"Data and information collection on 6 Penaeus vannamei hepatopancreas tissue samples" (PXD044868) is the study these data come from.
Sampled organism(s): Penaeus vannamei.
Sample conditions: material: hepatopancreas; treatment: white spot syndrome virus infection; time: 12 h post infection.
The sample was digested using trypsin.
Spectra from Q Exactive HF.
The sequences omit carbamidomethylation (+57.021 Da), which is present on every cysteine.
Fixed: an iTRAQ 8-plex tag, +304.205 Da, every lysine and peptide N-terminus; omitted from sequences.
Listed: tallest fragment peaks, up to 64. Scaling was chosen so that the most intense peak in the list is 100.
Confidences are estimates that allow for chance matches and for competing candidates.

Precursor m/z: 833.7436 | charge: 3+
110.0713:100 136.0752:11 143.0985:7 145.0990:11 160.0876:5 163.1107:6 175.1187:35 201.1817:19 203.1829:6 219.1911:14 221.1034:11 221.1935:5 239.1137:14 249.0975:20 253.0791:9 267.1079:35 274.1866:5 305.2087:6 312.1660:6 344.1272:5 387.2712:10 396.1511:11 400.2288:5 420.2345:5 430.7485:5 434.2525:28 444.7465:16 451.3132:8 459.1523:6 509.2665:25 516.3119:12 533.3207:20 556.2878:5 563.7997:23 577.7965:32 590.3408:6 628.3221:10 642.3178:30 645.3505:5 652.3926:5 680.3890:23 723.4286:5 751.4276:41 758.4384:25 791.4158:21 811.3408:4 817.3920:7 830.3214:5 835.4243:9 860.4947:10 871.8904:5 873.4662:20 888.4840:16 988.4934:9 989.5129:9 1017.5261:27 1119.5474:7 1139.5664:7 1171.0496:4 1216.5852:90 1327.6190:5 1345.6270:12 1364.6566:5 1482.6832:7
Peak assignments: 110.0713 immonium H | 1216.5852 y10 | 751.4276 b4 | 175.1187 y1 | 267.1079 int. HE | 577.7965 b7++ | 642.3178 b8++ | 434.2525 b1 | 1017.5261 b6 | 509.2665 b6++ | 758.4384 y6 | 680.3890 b3 | 873.4662 y7 | 533.3207 b2 | 249.0975 int. HE-H2O | 888.4840 b5 | 444.7465 b5++ | 239.1137 int. HE-CO | 516.3119 y4 | 1345.6270 y11 | 396.1511 int. EHE | 387.2712 y3 | 860.4947 a5 | 628.3221 y5-NH3 | 988.4934 y8 | 1482.6832 y12 | 459.1523 int. PMDD | 1327.6190 y11-H2O | 645.3505 y5 | 344.1272 int. PMD | 723.4286 a4 | 274.1866 y2 | 652.3926 a3
Candidate: EVFAHEHEPMDDLEEIVR
Assignment confidence: 99%
Molecular formula: C102[13C]7H167N28[15N]O36S | Calculated mass: 2498.2054 Da | Source protein: Malic enzyme (C7M84_009761, A0A423T5V2) | Observed mass: 2498.209 Da | Order not fixed by the main ion series: P9-M10